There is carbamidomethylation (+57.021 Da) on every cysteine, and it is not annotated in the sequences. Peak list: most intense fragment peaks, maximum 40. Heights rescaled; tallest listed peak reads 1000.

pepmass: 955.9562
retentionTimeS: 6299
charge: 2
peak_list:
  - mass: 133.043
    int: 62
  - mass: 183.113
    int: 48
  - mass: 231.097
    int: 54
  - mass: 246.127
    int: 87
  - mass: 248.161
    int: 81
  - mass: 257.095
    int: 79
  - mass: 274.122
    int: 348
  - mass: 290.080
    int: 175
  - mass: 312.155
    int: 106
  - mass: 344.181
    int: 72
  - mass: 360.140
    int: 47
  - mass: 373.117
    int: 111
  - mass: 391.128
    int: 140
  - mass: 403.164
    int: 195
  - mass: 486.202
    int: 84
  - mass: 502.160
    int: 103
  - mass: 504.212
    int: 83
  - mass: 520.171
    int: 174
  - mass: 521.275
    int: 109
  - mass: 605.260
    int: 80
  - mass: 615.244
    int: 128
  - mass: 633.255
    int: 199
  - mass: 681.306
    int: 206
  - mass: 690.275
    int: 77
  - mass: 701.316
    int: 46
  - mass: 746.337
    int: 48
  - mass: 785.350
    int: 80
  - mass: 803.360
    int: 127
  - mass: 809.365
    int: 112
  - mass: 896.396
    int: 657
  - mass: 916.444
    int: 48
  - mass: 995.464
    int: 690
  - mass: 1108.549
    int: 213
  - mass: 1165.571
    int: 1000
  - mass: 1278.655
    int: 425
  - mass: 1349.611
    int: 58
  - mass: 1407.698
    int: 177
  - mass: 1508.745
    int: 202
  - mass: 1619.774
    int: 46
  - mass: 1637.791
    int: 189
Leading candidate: ICETELGIVSQCCLTK, very high, 99%
Mods: only the fixed ones
Precursor error: +1.6 ppm
Observed mass: 1909.898 Da
Marked peaks: 133.04 immonium C(cam) | 231.10 internal ET | 246.13 a2 | 248.16 y2 | 274.12 b2 | 290.08 internal CE | 344.18 internal TEL | 360.14 internal ETE | 373.12 internal CET-H2O | 391.13 internal CET | 403.16 b3 | 486.20 b4-H2O | 504.21 b4 | 520.17 internal CETE | 521.28 y4 | 605.26 a5 | 615.24 b5-H2O | 633.26 b5 | 681.31 y5 | 746.34 b6 | 785.35 b7-H2O | 803.36 b7 | 809.37 y6 | 896.40 y7 | 916.44 b8 | 995.46 y8 | 1108.55 y9 | 1165.57 y10 | 1278.66 y11 | 1407.70 y12 | 1508.75 y13 | 1619.77 y14-H2O | 1637.79 y14

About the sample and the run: The sample is from Arabidopsis thaliana. GFP-trap magnetic IP from ground seedlings, on-bead trypsin digestion, nanoLC-MS/MS on Q Exactive Plus with EASY-nanoLC 1000; Mascot and Proline spectral counts. Recorded for this sample: material: seedlings, GFP immunoprecipitate. The proteins underwent trypsin digestion. The peptides were measured on Q Exactive Plus.